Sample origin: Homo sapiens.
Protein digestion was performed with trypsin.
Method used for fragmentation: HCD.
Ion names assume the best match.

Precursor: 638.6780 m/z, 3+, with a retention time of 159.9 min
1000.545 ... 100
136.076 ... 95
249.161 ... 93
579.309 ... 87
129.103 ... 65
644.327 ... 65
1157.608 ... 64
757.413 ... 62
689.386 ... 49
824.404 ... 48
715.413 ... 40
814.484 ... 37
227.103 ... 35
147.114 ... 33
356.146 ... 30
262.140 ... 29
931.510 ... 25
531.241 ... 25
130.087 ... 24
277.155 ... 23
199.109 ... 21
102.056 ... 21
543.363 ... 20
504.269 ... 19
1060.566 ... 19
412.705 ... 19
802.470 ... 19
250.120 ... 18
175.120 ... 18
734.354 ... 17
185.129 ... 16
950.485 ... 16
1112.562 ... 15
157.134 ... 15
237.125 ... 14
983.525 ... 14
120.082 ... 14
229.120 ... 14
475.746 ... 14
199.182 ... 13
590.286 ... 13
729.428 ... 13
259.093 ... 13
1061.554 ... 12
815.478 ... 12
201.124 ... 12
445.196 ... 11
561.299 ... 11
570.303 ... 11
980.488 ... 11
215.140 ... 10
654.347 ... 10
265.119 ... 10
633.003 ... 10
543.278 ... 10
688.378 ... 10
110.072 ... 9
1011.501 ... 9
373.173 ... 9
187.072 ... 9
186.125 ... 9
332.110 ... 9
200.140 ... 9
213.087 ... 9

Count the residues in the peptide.
17 amino acid residues.

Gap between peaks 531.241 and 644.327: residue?
Measured gap 113.086 versus residue mass 113.084: a match to leucine or isoleucine (L/I).

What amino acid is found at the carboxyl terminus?
K = lysine.

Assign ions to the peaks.
ion	m/z
immonium E	102.056
y1-H2O	129.103
y1-NH3	130.087
y1	147.114
b2	200.140
y2	262.140
int(DTD)	332.110
int(PEE)	356.146
y3-H2O	373.173
int(DTDL)	445.196
y4	504.269
b5	531.241
y10-H2O^2	570.303
y10^2	579.309
prec-NH3^3	633.003
b6	644.327
int(PEEIGK)	654.347
y6	689.386
b7	757.413
y7	802.470
y8	931.510
y9	1060.566
b10	1112.562
y10	1157.608

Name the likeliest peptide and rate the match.
KADTDLLPEEIGKLEDK
How sure: 0.99

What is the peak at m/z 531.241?
That's b5 at m/z 531.241, in other words the first 5 residues (KADTD), charge 1+.

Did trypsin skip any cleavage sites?
Cleavage did not occur after K1 and K13; the total is 2.